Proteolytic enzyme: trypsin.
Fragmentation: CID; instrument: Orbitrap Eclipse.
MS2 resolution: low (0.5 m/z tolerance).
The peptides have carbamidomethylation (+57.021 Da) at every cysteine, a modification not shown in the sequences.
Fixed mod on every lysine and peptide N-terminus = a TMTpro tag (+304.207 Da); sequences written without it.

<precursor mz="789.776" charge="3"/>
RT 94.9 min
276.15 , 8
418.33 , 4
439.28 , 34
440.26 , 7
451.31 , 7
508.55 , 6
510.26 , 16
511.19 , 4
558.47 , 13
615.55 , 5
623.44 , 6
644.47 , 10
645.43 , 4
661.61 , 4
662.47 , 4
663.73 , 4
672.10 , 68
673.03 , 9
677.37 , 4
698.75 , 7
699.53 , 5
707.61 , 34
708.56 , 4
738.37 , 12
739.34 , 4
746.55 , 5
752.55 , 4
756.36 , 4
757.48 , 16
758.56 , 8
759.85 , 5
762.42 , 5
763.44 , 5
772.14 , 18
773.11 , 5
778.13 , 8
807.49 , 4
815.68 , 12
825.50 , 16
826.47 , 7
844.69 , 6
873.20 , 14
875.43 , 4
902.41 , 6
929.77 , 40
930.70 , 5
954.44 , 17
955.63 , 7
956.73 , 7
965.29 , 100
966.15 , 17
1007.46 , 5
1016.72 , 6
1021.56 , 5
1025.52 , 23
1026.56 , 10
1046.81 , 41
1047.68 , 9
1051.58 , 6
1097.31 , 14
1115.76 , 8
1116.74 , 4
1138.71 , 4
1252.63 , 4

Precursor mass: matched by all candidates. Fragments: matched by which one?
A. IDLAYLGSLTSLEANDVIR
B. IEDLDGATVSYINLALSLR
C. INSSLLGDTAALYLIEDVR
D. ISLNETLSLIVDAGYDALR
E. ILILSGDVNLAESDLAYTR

Pick E, ILILSGDVNLAESDLAYTR. Ion types: b and y; matched: 6 for A, 4 for B, 3 for C, 3 for D and 17 for E.

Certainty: confident
Assignments: 276.15 [y2], 418.33 [b1], 439.28 [y3], 440.26 [y3 13C], 510.26 [y4], 511.19 [y4 13C], 558.47 [b8²⁺], 615.55 [b9²⁺], 623.44 [y5], 644.47 [b3], 645.43 [b3 13C], 672.10 [b10²⁺], 707.61 [b11²⁺], 738.37 [y6], 739.34 [y6 13C], 757.48 [b4], 758.56 [b4 13C], 762.42 [y14²⁺], 772.14 [b12²⁺], 815.68 [b13²⁺], 825.50 [y7], 826.47 [y7 13C], 844.69 [b5], 873.20 [b14²⁺], 929.77 [b15²⁺], 954.44 [y8], 955.63 [y8 13C], 965.29 [b16²⁺], 1007.46 [y9-H2O], 1016.72 [b7], 1025.52 [y9], 1026.56 [y9 13C], 1046.81 [b17²⁺], 1097.31 [b18²⁺], 1115.76 [b8], 1116.74 [b8 13C], 1138.71 [y10], 1252.63 [y11]